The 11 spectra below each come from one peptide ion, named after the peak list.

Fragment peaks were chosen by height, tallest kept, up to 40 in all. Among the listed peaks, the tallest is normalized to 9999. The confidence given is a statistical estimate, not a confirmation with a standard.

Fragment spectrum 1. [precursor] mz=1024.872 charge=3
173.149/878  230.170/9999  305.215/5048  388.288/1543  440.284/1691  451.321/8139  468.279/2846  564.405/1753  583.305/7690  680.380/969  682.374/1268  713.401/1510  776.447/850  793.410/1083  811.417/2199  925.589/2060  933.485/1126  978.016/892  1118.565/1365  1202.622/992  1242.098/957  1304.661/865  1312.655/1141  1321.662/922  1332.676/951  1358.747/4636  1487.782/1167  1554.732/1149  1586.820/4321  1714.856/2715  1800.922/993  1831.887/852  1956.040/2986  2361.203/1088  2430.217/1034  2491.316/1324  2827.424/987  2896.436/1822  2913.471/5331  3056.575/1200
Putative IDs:
  [+304.2071]-YDVEK[+304.2071]DEPVRDANGYC[+45.9877]IK[+304.2071] | 90%
Protein match: Long-chain fatty acid transport protein 2 (Slc27a2, O35488)
Organism: Mus musculus
Peak assignments:
173.149/878 [?]  230.170/9999 [?]  305.215/5048 [intact tag]  388.288/1543 [?]  440.284/1691 [a1]  451.321/8139 [y1]  468.279/2846 [b1]  564.405/1753 [y2]  583.305/7690 [b2]  680.380/969 [?]  682.374/1268 [b3]  713.401/1510 [y3]  776.447/850 [internal-DVEK[+304.2071]]  793.410/1083 [y11++]  811.417/2199 [b4]  925.589/2060 [?]  933.485/1126 [y5]  978.016/892 [b11++]  1118.565/1365 [y7]  1202.622/992 [?]  1242.098/957 [?]  1304.661/865 [?]  1312.655/1141 [?]  1321.662/922 [?]  1332.676/951 [?]  1358.747/4636 [b6]  1487.782/1167 [b7]  1554.732/1149 [?]  1586.820/4321 [?]  1714.856/2715 [y12]  1800.922/993 [?]  1831.887/852 [?]  1956.040/2986 [?]  2361.203/1088 [?]  2430.217/1034 [?]  2491.316/1324 [?]  2827.424/987 [?]  2896.436/1822 [?]  2913.471/5331 [?]  3056.575/1200 [?]

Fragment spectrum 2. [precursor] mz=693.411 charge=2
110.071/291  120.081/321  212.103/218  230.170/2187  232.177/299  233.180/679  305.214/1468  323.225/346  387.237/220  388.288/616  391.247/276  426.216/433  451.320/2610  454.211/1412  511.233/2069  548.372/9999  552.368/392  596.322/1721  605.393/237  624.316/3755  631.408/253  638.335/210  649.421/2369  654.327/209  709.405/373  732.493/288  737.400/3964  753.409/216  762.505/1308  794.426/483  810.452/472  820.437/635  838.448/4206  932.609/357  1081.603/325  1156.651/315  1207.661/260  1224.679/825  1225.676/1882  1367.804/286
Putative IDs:
  [+304.2071]-C[+45.9877]GILTPK[+304.2071] | 90%
Protein match: Plasma membrane calcium-transporting ATPase 4 (Atp2b4, Q6Q477)
Organism: Mus musculus
Peak assignments:
110.071/291 [?]  120.081/321 [?]  212.103/218 [?]  230.170/2187 [?]  232.177/299 [?]  233.180/679 [?]  305.214/1468 [intact tag]  323.225/346 [?]  387.237/220 [?]  388.288/616 [?]  391.247/276 [?]  426.216/433 [a1]  451.320/2610 [y1]  454.211/1412 [b1]  511.233/2069 [b2]  548.372/9999 [y2]  552.368/392 [?]  596.322/1721 [a3]  605.393/237 [?]  624.316/3755 [b3]  631.408/253 [y3-H2O]  638.335/210 [?]  649.421/2369 [y3]  654.327/209 [?]  709.405/373 [a4]  732.493/288 [?]  737.400/3964 [b4]  753.409/216 [?]  762.505/1308 [y4]  794.426/483 [?]  810.452/472 [a5]  820.437/635 [b5-H2O]  838.448/4206 [b5]  932.609/357 [y6]  1081.603/325 [?]  1156.651/315 [?]  1207.661/260 [?]  1224.679/825 [?]  1225.676/1882 [?]  1367.804/286 [?]

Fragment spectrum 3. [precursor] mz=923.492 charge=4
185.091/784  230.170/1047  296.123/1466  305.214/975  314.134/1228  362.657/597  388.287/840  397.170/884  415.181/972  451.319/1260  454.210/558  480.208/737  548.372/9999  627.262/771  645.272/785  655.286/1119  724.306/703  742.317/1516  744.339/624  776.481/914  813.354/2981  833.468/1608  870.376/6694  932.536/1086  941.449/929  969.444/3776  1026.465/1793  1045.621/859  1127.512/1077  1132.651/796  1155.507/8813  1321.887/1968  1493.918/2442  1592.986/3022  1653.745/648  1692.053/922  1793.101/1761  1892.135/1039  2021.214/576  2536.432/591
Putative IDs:
  [+304.2071]-C[+45.9877]SNSAGVGEPSETTEVTVVGDK[+304.2071]LDIPK[+304.2071] | 90%
Protein match: Myomesin-1 (Myom1, Q62234)
Organism: Mus musculus
Peak assignments:
185.091/784 [internal-PS]  230.170/1047 [?]  296.123/1466 [internal-EPS-H2O]  305.214/975 [intact tag]  314.134/1228 [internal-EPS]  362.657/597 [?]  388.287/840 [?]  397.170/884 [?]  415.181/972 [internal-PSET]  451.319/1260 [y1]  454.210/558 [b1]  480.208/737 [?]  548.372/9999 [y2]  627.262/771 [?]  645.272/785 [internal-PSETTE]  655.286/1119 [b3]  724.306/703 [b4-H2O]  742.317/1516 [b4]  744.339/624 [?]  776.481/914 [y4]  813.354/2981 [b5]  833.468/1608 [?]  870.376/6694 [b6]  932.536/1086 [?]  941.449/929 [a7]  969.444/3776 [b7]  1026.465/1793 [b8]  1045.621/859 [?]  1127.512/1077 [a9]  1132.651/796 [?]  1155.507/8813 [b9]  1321.887/1968 [?]  1493.918/2442 [y8]  1592.986/3022 [y9]  1653.745/648 [?]  1692.053/922 [y10]  1793.101/1761 [y11]  1892.135/1039 [?]  2021.214/576 [y13]  2536.432/591 [y18]

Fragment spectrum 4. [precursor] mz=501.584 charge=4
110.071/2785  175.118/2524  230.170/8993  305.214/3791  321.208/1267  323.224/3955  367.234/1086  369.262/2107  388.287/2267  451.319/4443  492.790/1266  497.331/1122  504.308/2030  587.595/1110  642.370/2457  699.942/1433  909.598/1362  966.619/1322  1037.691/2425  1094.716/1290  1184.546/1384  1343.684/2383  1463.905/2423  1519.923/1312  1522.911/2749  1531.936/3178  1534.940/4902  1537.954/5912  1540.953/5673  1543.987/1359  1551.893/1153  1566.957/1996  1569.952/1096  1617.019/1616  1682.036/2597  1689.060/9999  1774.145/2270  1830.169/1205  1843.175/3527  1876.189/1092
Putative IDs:
  (tmtpro)-K(tmtpro)ATGPGK(tmtpro)K(tmtpro) | 90%
Explained intensity: 16%
Backbone bonds with an ion: 4 of 7
Peak assignments:
110.071/2785 [?]  175.118/2524 [?]  230.170/8993 [?]  305.214/3791 [intact tag]  321.208/1267 [?]  323.224/3955 [?]  367.234/1086 [?]  369.262/2107 [b1++]  388.287/2267 [?]  451.319/4443 [y1]  492.790/1266 [?]  497.331/1122 [?]  504.308/2030 [?]  587.595/1110 [?]  642.370/2457 [?]  699.942/1433 [?]  909.598/1362 [b3]  966.619/1322 [b4]  1037.691/2425 [y4]  1094.716/1290 [y5]  1184.546/1384 [?]  1343.684/2383 [?]  1463.905/2423 [?]  1519.923/1312 [?]  1522.911/2749 [?]  1531.936/3178 [?]  1534.940/4902 [?]  1537.954/5912 [?]  1540.953/5673 [?]  1543.987/1359 [?]  1551.893/1153 [?]  1566.957/1996 [?]  1569.952/1096 [?]  1617.019/1616 [?]  1682.036/2597 [?]  1689.060/9999 [?]  1774.145/2270 [?]  1830.169/1205 [?]  1843.175/3527 [?]  1876.189/1092 [?]

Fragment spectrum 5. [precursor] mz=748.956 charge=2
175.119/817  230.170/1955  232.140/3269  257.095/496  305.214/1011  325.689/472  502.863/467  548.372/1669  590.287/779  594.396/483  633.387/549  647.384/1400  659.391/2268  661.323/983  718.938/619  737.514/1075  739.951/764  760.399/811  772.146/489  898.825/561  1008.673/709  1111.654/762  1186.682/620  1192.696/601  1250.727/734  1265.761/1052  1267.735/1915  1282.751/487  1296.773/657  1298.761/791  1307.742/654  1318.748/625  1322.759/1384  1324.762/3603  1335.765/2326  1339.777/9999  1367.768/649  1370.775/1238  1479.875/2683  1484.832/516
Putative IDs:
  (tmtpro)-K(tmtpro)VATQEGR | 99%
Explained intensity: 22%
Backbone bonds with an ion: 6 of 7
Protein match: Solute carrier organic anion transporter family member 1A1 (Slco1a1, Q9QXZ6)
Organism: Mus musculus
Peak assignments:
175.119/817 [y1]  230.170/1955 [?]  232.140/3269 [y2]  257.095/496 [?]  305.214/1011 [intact tag]  325.689/472 [?]  502.863/467 [?]  548.372/1669 [?]  590.287/779 [y5]  594.396/483 [?]  633.387/549 [b6++]  647.384/1400 [?]  659.391/2268 [?]  661.323/983 [y6]  718.938/619 [?]  737.514/1075 [b1]  739.951/764 [precursor-H2O++]  760.399/811 [y7]  772.146/489 [?]  898.825/561 [?]  1008.673/709 [b4]  1111.654/762 [?]  1186.682/620 [?]  1192.696/601 [?]  1250.727/734 [?]  1265.761/1052 [b6]  1267.735/1915 [?]  1282.751/487 [?]  1296.773/657 [?]  1298.761/791 [?]  1307.742/654 [?]  1318.748/625 [?]  1322.759/1384 [?]  1324.762/3603 [?]  1335.765/2326 [?]  1339.777/9999 [?]  1367.768/649 [?]  1370.775/1238 [?]  1479.875/2683 [?]  1484.832/516 [?]

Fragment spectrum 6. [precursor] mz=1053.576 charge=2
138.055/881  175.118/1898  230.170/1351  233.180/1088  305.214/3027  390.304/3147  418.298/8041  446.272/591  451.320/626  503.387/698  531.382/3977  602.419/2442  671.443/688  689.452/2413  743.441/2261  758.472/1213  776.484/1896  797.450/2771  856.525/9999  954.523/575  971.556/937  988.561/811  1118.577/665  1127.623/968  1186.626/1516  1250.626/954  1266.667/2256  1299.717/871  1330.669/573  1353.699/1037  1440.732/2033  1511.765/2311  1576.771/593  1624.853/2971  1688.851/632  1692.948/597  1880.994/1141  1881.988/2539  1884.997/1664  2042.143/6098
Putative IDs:
  (tmtpro)-IIASSPDM(ox)DLPTVSALR | 99%
Explained intensity: 75%
Backbone bonds with an ion: 11 of 16
Protein match: Pyrroline-5-carboxylate reductase 2 (Pycr2, Q922Q4)
Organism: Mus musculus
Peak assignments:
138.055/881 [?]  175.118/1898 [y1]  230.170/1351 [?]  233.180/1088 [?]  305.214/3027 [intact tag]  390.304/3147 [a1]  418.298/8041 [b1]  446.272/591 [y4]  451.320/626 [?]  503.387/698 [a2]  531.382/3977 [b2]  602.419/2442 [b3]  671.443/688 [b4-H2O]  689.452/2413 [b4]  743.441/2261 [y7]  758.472/1213 [b5-H2O]  776.484/1896 [b5]  797.450/2771 [?]  856.525/9999 [y8]  954.523/575 [y9-NH3]  971.556/937 [y9]  988.561/811 [b7]  1118.577/665 [y10]  1127.623/968 [?]  1186.626/1516 [b9-CH4SO]  1250.626/954 [b9]  1266.667/2256 [y12-CH4SO]  1299.717/871 [b10-CH4SO]  1330.669/573 [y12]  1353.699/1037 [y13-CH4SO]  1440.732/2033 [y14-CH4SO]  1511.765/2311 [y15-CH4SO]  1576.771/593 [?]  1624.853/2971 [y16-CH4SO]  1688.851/632 [y16]  1692.948/597 [?]  1880.994/1141 [?]  1881.988/2539 [?]  1884.997/1664 [?]  2042.143/6098 [?]

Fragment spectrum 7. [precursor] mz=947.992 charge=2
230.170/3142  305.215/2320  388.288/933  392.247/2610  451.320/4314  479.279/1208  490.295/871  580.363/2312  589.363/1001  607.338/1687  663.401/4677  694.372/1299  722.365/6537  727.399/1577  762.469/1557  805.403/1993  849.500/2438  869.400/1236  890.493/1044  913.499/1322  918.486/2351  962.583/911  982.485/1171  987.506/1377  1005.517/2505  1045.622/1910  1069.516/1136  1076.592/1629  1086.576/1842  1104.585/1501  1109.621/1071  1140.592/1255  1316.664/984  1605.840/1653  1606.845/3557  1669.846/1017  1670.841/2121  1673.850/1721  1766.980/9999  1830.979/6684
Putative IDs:
  (tmtpro)-SSQDM(ox)LSVM(ox)EK(tmtpro) | 99%
Explained intensity: 53%
Backbone bonds with an ion: 10 of 10
Protein match: Plasma protease C1 inhibitor (Serping1, P97290)
Organism: Mus musculus
Peak assignments:
230.170/3142 [?]  305.215/2320 [intact tag]  388.288/933 [?]  392.247/2610 [b1]  451.320/4314 [y1]  479.279/1208 [b2]  490.295/871 [?]  580.363/2312 [y2]  589.363/1001 [?]  607.338/1687 [b3]  663.401/4677 [y3-CH4SO]  694.372/1299 [a4]  722.365/6537 [b4]  727.399/1577 [y3]  762.469/1557 [y4-CH4SO]  805.403/1993 [b5-CH4SO]  849.500/2438 [y5-CH4SO]  869.400/1236 [b5]  890.493/1044 [?]  913.499/1322 [y5]  918.486/2351 [b6-CH4SO]  962.583/911 [y6-CH4SO]  982.485/1171 [b6]  987.506/1377 [?]  1005.517/2505 [b7-CH4SO]  1045.622/1910 [?]  1069.516/1136 [b7]  1076.592/1629 [?]  1086.576/1842 [?]  1104.585/1501 [b8-CH4SO]  1109.621/1071 [y7-CH4SO]  1140.592/1255 [?]  1316.664/984 [?]  1605.840/1653 [?]  1606.845/3557 [?]  1669.846/1017 [?]  1670.841/2121 [?]  1673.850/1721 [?]  1766.980/9999 [?]  1830.979/6684 [?]

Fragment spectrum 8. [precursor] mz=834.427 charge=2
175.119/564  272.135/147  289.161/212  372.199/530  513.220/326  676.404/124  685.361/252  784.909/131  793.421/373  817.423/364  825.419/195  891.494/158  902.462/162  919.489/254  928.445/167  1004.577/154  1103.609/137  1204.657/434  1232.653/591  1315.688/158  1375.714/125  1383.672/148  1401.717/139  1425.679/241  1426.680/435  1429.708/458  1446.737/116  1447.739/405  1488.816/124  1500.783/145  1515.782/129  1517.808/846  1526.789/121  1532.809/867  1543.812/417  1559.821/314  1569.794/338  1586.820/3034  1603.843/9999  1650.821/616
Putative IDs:
  (tmtpro)-NTRNEIAEM(ox)NR | 90%
Explained intensity: 17%
Backbone bonds with an ion: 6 of 10
Protein match: Keratin, type II cytoskeletal 7 (Krt7, Q9DCV7)
Organism: Mus musculus
Peak assignments:
175.119/564 [y1]  272.135/147 [y2-NH3]  289.161/212 [y2]  372.199/530 [y3-CH4SO]  513.220/326 [?]  676.404/124 [b3]  685.361/252 [y6-CH4SO]  784.909/131 [?]  793.421/373 [?]  817.423/364 [?]  825.419/195 [precursor-H2O++]  891.494/158 [a5]  902.462/162 [b5-NH3]  919.489/254 [b5]  928.445/167 [y8-CH4SO]  1004.577/154 [?]  1103.609/137 [b7]  1204.657/434 [a8]  1232.653/591 [b8]  1315.688/158 [b9-CH4SO]  1375.714/125 [?]  1383.672/148 [?]  1401.717/139 [?]  1425.679/241 [?]  1426.680/435 [?]  1429.708/458 [?]  1446.737/116 [?]  1447.739/405 [?]  1488.816/124 [?]  1500.783/145 [?]  1515.782/129 [?]  1517.808/846 [?]  1526.789/121 [?]  1532.809/867 [?]  1543.812/417 [?]  1559.821/314 [?]  1569.794/338 [?]  1586.820/3034 [?]  1603.843/9999 [?]  1650.821/616 [?]

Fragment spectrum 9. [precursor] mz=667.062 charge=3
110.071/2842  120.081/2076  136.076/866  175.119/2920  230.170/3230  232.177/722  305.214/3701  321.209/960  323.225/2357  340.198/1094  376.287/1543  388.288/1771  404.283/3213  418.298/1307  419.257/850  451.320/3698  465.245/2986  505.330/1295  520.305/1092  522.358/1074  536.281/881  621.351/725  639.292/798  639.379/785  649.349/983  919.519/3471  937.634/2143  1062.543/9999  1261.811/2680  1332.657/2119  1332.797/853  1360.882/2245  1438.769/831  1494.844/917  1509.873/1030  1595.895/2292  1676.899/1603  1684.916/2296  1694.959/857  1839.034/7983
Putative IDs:
  [+304.2071]-VTK[+304.2071]PGGLVC[+45.9877]LTTR | 90%
Protein match: Methyltransferase like 27 (Mettl27, Q8BGM4)
Organism: Mus musculus
Peak assignments:
110.071/2842 [?]  120.081/2076 [?]  136.076/866 [?]  175.119/2920 [y1]  230.170/3230 [?]  232.177/722 [?]  305.214/3701 [intact tag]  321.209/960 [?]  323.225/2357 [?]  340.198/1094 [?]  376.287/1543 [a1]  388.288/1771 [?]  404.283/3213 [b1]  418.298/1307 [?]  419.257/850 [?]  451.320/3698 [?]  465.245/2986 [?]  505.330/1295 [b2]  520.305/1092 [?]  522.358/1074 [?]  536.281/881 [?]  621.351/725 [?]  639.292/798 [y5]  639.379/785 [?]  649.349/983 [?]  919.519/3471 [?]  937.634/2143 [b3]  1062.543/9999 [y10]  1261.811/2680 [b7]  1332.657/2119 [?]  1332.797/853 [?]  1360.882/2245 [b8]  1438.769/831 [?]  1494.844/917 [y11]  1509.873/1030 [b9]  1595.895/2292 [y12]  1676.899/1603 [?]  1684.916/2296 [?]  1694.959/857 [?]  1839.034/7983 [?]

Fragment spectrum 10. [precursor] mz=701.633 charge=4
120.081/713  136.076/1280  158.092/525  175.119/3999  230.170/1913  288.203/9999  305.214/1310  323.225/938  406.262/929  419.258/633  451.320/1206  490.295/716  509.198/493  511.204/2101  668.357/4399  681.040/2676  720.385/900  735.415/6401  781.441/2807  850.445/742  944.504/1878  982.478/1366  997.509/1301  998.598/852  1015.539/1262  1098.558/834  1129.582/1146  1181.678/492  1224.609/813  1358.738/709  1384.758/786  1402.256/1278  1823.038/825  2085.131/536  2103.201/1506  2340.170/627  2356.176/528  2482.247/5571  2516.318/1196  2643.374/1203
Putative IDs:
  (tmtpro)-NATEFDFEK(tmtpro)DK(tmtpro)YDIR | 99%
Explained intensity: 36%
Backbone bonds with an ion: 7 of 14
Protein match: MORC family CW-type zinc finger protein 3 (Morc3, F7BJB9)
Organism: Mus musculus
Peak assignments:
120.081/713 [F immonium]  136.076/1280 [Y immonium]  158.092/525 [y1-NH3]  175.119/3999 [y1]  230.170/1913 [?]  288.203/9999 [y2]  305.214/1310 [intact tag]  323.225/938 [?]  406.262/929 [?]  419.258/633 [b1]  451.320/1206 [?]  490.295/716 [b2]  509.198/493 [?]  511.204/2101 [?]  668.357/4399 [?]  681.040/2676 [?]  720.385/900 [b4]  735.415/6401 [?]  781.441/2807 [?]  850.445/742 [?]  944.504/1878 [?]  982.478/1366 [b6]  997.509/1301 [?]  998.598/852 [y5]  1015.539/1262 [?]  1098.558/834 [?]  1129.582/1146 [?]  1181.678/492 [?]  1224.609/813 [?]  1358.738/709 [?]  1384.758/786 [?]  1402.256/1278 [precursor++]  1823.038/825 [?]  2085.131/536 [?]  2103.201/1506 [?]  2340.170/627 [?]  2356.176/528 [?]  2482.247/5571 [?]  2516.318/1196 [b13]  2643.374/1203 [?]

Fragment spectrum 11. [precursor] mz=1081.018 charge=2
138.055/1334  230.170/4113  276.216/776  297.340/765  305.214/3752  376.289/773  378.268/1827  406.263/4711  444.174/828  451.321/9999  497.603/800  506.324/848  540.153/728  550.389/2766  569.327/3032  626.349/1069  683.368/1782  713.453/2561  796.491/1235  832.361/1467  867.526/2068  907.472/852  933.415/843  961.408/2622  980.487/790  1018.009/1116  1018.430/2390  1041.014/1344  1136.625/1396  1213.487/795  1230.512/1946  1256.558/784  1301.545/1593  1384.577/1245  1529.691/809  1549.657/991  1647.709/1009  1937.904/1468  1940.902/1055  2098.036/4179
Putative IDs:
  [+304.2071]-TYGGC[+45.9877]EGPDAM[+15.9949]YVK[+304.2071] | 90%
Protein match: Elongin-C (Eloc, P83940)
Organism: Mus musculus
Peak assignments:
138.055/1334 [?]  230.170/4113 [?]  276.216/776 [?]  297.340/765 [?]  305.214/3752 [intact tag]  376.289/773 [?]  378.268/1827 [a1]  406.263/4711 [b1]  444.174/828 [?]  451.321/9999 [y1]  497.603/800 [?]  506.324/848 [?]  540.153/728 [?]  550.389/2766 [y2]  569.327/3032 [b2]  626.349/1069 [b3]  683.368/1782 [b4]  713.453/2561 [y3]  796.491/1235 [y4-CH4SO]  832.361/1467 [b5]  867.526/2068 [y5-CH4SO]  907.472/852 [?]  933.415/843 [a6]  961.408/2622 [b6]  980.487/790 [?]  1018.009/1116 [?]  1018.430/2390 [b7]  1041.014/1344 [?]  1136.625/1396 [y8-CH4SO]  1213.487/795 [?]  1230.512/1946 [b9]  1256.558/784 [?]  1301.545/1593 [b10]  1384.577/1245 [b11-CH4SO]  1529.691/809 [?]  1549.657/991 [?]  1647.709/1009 [?]  1937.904/1468 [?]  1940.902/1055 [?]  2098.036/4179 [?]

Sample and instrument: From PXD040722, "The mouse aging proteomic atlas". The sample derives from Mus musculus. Proteolysis was carried out with trypsin. Data acquired on Orbitrap Fusion Lumos.